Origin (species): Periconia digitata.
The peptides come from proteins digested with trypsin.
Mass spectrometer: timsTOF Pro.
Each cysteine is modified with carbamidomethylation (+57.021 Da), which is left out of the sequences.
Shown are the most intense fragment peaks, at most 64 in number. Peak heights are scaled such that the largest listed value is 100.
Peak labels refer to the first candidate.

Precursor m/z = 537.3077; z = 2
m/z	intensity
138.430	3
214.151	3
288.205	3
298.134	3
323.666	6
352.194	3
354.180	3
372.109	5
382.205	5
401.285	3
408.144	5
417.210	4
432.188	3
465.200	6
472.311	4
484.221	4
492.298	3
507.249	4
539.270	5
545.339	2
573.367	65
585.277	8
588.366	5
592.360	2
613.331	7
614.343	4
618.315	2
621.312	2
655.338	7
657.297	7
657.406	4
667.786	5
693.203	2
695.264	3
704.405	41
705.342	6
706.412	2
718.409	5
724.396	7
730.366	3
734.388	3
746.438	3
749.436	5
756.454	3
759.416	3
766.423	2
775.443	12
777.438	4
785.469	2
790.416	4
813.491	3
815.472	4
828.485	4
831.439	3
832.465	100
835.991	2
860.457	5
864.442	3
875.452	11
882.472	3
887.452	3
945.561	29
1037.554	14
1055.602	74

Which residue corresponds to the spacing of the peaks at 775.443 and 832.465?
The peaks are 57.022 apart, matching glycine (G) with residue mass 57.021.

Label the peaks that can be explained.
288.205  y2 +LR
401.285  y3 +I
573.367  y5 +TA
704.405  y6 +M
775.443  y7 +A
832.465  y8 +G
352.194  b4-H2O
484.221  b5-NH3
882.472  b9-NH3
214.151  a2

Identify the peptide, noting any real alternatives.
QLGAMTAILR
Confidence: 99%

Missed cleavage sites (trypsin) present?
No missed sites.

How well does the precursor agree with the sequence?
By calculation the m/z is 537.3104, which means an error of -5.1 ppm.